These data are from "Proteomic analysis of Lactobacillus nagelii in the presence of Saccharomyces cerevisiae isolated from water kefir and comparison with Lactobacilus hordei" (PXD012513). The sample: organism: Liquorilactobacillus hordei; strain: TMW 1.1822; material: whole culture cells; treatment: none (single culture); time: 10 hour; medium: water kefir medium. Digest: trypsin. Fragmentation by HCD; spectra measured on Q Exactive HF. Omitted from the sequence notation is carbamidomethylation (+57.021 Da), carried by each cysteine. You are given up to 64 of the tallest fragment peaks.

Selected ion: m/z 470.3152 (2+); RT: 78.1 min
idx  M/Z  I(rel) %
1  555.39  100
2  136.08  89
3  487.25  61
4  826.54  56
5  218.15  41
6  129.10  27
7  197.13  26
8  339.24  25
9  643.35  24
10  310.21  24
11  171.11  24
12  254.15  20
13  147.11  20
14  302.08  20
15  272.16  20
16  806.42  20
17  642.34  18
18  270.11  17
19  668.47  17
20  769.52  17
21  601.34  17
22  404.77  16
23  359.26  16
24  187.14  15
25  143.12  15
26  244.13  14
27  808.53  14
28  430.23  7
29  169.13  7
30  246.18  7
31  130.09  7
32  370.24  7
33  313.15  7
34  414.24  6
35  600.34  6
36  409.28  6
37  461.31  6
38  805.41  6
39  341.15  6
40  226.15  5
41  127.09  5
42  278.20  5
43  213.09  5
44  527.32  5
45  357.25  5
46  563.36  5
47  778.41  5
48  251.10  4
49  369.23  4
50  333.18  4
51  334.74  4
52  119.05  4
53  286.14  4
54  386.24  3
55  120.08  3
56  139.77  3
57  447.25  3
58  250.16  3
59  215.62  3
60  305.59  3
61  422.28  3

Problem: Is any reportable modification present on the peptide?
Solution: The answer is no.

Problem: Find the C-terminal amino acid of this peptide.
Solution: Lysine, symbol K.

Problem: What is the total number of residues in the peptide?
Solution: 9 amino acid residues.

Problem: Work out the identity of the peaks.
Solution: 129.10 (y1-H2O); 130.09 (y1-NH3); 143.12 (a2); 147.11 (y1); 171.11 (b2); 246.18 (y2); 254.15 (b3-H2O); 272.16 (b3); 278.20 (y5^2); 310.21 (internal LPV); 334.74 (y6^2); 359.26 (y3); 404.77 (y8-H2O^2); 409.28 (internal PVIV); 461.31 (prec-H2O^2); 555.39 (y5); 563.36 (b6-H2O); 668.47 (y6); 769.52 (y7); 808.53 (y8-H2O); 826.54 (y8)

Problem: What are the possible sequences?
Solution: LGTLPVIVK - 99%
Probable co-eluting peptide: KDGILDYLGPDAK [z=3] - 218.15 (y2); 244.13 (b2); 333.18 (y3); 414.24 (b4); 430.23 (y4); 487.25 (y5); 527.32 (b5); 600.34 (y6); 642.34 (b6); 805.41 (b7)